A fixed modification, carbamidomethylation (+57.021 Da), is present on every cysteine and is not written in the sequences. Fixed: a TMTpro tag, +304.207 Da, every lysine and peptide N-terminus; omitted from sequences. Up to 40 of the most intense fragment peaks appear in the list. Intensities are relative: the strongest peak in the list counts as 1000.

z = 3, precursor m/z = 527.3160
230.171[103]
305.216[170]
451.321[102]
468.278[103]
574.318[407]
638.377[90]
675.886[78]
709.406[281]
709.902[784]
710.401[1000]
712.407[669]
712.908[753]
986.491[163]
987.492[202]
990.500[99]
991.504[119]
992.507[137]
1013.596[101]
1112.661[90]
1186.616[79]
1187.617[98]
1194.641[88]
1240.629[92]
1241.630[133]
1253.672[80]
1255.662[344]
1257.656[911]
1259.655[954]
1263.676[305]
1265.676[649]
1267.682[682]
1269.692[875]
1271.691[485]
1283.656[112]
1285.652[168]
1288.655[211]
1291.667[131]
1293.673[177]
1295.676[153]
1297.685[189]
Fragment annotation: -
Suggested sequence: no reliable match

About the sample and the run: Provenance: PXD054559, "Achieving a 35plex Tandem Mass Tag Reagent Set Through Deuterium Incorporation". The sample was prepared from Homo sapiens. Enzyme used for proteolysis: trypsin. Fragmented using HCD.